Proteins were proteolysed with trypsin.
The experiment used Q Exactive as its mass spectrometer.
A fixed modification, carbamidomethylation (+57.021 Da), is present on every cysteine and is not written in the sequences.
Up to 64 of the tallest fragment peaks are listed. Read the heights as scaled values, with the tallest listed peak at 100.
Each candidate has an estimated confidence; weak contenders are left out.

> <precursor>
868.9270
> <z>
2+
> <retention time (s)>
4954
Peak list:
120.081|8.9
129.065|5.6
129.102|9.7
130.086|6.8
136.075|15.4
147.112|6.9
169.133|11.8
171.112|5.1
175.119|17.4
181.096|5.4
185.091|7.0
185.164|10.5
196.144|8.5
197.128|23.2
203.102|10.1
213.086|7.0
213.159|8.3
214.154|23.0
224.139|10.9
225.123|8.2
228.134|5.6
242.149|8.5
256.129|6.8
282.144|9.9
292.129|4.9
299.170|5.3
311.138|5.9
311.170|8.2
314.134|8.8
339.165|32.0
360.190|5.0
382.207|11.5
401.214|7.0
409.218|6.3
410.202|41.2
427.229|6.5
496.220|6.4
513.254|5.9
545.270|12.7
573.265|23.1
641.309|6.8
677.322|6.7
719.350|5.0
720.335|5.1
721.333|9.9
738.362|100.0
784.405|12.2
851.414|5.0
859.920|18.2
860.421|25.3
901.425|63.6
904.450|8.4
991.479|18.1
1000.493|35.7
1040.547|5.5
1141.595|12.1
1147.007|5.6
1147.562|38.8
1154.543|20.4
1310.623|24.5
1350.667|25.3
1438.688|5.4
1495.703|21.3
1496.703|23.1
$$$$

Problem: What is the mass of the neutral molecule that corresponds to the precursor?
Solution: It is 1735.839 Da, since (m/z − 1.00728) × 2 gives that value.

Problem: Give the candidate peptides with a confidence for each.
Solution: QLGGAYFVYPGASHNR, 99%

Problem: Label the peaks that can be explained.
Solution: 120.081 F immonium; 129.065 int. GA; 136.075 Y immonium; 171.112 int. LG; 175.119 y1+; 214.154 a2+; 224.139 b2-H2O+; 225.123 b2-NH3+; 228.134 int. LGG; 242.149 b2+; 282.144 b3-NH3+; 292.129 int. GAY; 299.170 b3+; 311.138 int. YF; 339.165 b4-NH3+; 360.190 int. VYP; 409.218 b5-H2O+; 410.202 b5-NH3+; 427.229 b5+; 496.220 y4-NH3+; 513.254 y4+; 573.265 b6-NH3+; 641.309 y6+; 719.350 b7-H2O+; 720.335 b7-NH3+; 721.333 y7-NH3+; 738.362 y7+; 859.920 prec-H2O++; 860.421 prec-NH3++; 901.425 y8+; 1000.493 y9+; 1147.562 y10+; 1310.623 y11+; 1438.688 y13+; 1495.703 y14+; 1496.703 y14+ 13C